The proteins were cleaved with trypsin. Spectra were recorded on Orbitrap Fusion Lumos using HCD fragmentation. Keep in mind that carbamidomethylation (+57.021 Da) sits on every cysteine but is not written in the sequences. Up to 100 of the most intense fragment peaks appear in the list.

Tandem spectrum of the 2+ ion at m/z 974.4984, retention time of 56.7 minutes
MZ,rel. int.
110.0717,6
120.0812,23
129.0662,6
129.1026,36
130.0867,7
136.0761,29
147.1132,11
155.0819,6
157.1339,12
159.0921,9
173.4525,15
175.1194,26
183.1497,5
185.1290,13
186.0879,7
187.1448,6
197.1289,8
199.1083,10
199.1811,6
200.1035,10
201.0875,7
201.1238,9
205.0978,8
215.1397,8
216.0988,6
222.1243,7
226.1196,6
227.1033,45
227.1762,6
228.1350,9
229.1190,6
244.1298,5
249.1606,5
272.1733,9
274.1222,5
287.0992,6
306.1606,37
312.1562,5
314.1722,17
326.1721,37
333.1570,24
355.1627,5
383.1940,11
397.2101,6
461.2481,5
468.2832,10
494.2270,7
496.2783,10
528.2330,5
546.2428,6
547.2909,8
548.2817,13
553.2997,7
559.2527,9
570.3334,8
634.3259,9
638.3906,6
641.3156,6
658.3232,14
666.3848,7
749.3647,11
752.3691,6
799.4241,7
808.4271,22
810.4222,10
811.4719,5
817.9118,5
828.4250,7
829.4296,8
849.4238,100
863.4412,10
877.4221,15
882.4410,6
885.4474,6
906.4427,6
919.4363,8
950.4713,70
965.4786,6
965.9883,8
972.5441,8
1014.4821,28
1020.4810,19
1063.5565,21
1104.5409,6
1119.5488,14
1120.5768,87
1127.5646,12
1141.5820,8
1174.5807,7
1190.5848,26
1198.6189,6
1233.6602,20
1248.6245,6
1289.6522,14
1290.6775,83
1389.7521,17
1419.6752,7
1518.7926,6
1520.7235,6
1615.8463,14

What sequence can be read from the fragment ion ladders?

Precursor neutral mass is 1946.982 Da (m/z 974.4984, charge state 2+).

Stepping through the y ions from the C-terminus, beginning from water plus a proton (19.018):
y1 175.1194: +156.1016 = R
y 461.2481: +286.1287 = residues not identified by this step
y 548.2817: +87.0336 = S
y 752.3691: +204.0874 = possibly F + G
y 849.4238: +97.0547 = P
y 950.4713: +101.0475 = T
y 1063.5565: +113.0852 = L/I
y 1120.5768: +57.0203 = G
y 1233.6602: +113.0834 = L/I
y 1290.6775: +57.0173 = G
y 1389.7521: +99.0746 = V
y 1518.7926: +129.0405 = E
y 1615.8463: +97.0537 = P
Delta (MH+ - last y): 332.14 = residues not identified by this step

b series (read from the N-terminus; start 1.007, a proton):
b2 205.0978: +204.0905 = possibly F + G
b3 333.1570: +128.0592 = Q
b5 559.2527: +226.0957 = possibly E + P
b6 658.3232: +99.0705 = V
b8 828.4250: +170.1018 = possibly A + V, or G + L/I
b9 885.4474: +57.0224 = G

These singly charged ions give only part of the sequence: {204.0905}QPEVGLGLTP{204.0874}S{286.1287}R. Each L may be isoleucine.

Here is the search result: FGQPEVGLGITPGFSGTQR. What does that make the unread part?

FG weighs 204.090, for the gap of 204.0905.
GF weighs 204.090, for the gap of 204.0874.
GTQ weighs 286.128, for the gap of 286.1287.
The whole peptide comes to 1946.985 Da, against 1946.982 measured.

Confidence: firm
Ion assignments: y1 (175.12) | y4 (461.25) | y5 (548.28) | y7 (752.37) | y8 (849.42) | y9 (950.47) | y10 (1063.56) | y11 (1120.58) | y12 (1233.66) | y13 (1290.68) | y14 (1389.75) | y15 (1518.79) | y16 (1615.85) | y16++ (808.43) | b2 (205.10) | b3 (333.16) | b5 (559.25) | b6 (658.32) | b8 (828.43) | b9 (885.45) | y16-H2O++ (799.42) | b8-H2O (810.42) | parent-NH3++ (965.99) | internal PG (155.08) | internal GQ (186.09) | internal IT-CO (187.14) | internal IT-H2O (197.13) | internal TP (199.11) | internal EV-CO (201.12) | internal IT (215.14) | internal QP (226.12) | internal PE (227.10) | internal GLG (228.14) | internal EV (229.12) | internal PEV (326.17) | internal QPE (355.16) | internal PEVG (383.19) | internal PEVGL (496.28) | internal PEVGLG (553.30) | imm. F (120.08)